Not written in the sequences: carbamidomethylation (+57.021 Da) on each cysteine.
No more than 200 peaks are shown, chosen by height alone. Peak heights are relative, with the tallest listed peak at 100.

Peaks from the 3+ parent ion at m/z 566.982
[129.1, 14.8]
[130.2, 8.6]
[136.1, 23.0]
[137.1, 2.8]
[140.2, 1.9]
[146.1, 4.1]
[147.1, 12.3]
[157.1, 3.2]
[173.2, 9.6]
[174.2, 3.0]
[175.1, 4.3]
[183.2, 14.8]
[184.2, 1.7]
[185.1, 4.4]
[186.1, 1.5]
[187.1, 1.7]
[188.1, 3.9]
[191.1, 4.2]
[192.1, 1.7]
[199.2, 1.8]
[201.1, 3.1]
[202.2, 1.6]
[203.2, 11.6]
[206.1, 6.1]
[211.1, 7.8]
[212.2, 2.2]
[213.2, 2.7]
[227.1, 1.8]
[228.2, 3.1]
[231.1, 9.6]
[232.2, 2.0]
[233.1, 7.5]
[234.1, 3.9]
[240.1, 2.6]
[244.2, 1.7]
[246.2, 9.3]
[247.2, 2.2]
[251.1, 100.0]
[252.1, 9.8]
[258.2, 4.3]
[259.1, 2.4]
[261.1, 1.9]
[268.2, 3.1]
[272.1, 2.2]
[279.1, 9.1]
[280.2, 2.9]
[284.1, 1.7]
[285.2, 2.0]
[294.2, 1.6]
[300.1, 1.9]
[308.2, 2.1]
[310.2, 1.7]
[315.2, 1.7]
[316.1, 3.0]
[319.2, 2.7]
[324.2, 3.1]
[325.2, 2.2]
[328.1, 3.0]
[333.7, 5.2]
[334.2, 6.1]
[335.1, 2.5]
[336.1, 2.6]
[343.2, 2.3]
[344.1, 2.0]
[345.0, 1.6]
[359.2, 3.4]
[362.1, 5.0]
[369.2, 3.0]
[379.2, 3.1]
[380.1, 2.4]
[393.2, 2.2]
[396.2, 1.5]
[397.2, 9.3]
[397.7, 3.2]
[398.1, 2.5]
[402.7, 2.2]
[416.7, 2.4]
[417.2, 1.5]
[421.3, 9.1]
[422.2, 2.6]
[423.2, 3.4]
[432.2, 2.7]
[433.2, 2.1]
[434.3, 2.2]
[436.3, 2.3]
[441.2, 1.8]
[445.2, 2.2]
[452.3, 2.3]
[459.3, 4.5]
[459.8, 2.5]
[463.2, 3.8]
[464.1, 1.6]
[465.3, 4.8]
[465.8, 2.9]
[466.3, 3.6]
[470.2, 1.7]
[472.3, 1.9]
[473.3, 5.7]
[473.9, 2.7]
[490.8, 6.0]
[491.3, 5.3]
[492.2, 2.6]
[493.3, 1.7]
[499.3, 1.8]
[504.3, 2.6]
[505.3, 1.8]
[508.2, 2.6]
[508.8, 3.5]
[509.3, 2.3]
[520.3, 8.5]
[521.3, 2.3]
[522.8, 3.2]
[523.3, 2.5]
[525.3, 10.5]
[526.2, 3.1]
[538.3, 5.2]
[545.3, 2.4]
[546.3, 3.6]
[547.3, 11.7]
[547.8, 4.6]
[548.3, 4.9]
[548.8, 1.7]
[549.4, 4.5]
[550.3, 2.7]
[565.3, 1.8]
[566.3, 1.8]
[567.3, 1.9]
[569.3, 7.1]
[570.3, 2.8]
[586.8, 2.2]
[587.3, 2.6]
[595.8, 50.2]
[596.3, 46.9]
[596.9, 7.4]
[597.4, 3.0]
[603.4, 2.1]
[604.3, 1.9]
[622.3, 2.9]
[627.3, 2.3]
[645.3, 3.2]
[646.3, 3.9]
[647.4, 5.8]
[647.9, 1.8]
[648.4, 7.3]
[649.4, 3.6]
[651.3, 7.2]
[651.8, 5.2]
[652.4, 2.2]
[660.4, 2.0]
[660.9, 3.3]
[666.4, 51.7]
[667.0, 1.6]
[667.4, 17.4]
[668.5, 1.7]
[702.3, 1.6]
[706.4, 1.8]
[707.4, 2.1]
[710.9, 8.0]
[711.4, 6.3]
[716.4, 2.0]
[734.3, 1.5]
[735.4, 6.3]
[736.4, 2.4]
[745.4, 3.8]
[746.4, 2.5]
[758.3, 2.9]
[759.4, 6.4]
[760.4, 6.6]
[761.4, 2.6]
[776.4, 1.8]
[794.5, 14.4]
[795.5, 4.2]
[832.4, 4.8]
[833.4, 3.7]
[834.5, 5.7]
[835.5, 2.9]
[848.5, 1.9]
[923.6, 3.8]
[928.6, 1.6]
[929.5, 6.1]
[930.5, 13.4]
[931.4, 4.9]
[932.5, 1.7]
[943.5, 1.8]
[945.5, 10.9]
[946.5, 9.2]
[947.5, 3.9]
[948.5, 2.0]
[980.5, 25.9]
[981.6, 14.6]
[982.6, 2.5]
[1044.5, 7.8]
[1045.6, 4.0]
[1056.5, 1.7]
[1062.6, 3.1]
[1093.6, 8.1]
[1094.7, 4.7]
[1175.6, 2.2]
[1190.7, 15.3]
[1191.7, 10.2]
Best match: DYTEPLGEKPPLLVK
Confidence: 99%
Modifications: none
Formula: C79H127N17O24
Intensity explained: 37%
Backbone bonds with an ion: 11 of 14
Protein match: Peptidase S9, prolyl oligopeptidase active site region (Tery_1371, Q115Z2)
Position in protein: 396-410
Protein's organism: Trichodesmium erythraeum
Measured neutral mass: 1697.924 Da
Residues the ladder does not order: D1-Y2, T3-E4, P11-L12
Fragment matches: 129.1 y1-H2O, 136.1 imm. Y, 147.1 y1, 246.2 y2, 251.1 a2, 279.1 b2, 359.2 y3, 547.3 y10²⁺, 569.3 y5, 570.3 y5 iso1, 595.8 y11²⁺, 666.4 y6, 710.9 y13²⁺, 794.5 y7, 795.5 y7 iso1, 923.6 y8, 980.5 y9, 981.6 y9 iso1, 1093.6 y10, 1094.7 y10 iso1, 1190.7 y11, 1191.7 y11 iso1

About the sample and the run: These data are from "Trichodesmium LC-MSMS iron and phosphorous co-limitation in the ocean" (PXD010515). The sample was obtained from Trichodesmium erythraeum IMS101. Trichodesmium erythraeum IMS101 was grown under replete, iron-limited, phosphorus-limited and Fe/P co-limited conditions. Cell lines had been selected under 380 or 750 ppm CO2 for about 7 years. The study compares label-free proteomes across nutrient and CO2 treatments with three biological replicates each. Experimental condition: strain: IMS101. Enzyme used for proteolysis: trypsin. The instrument used was Orbitrap Fusion. The fragment scans are low resolution (about ±0.5 m/z).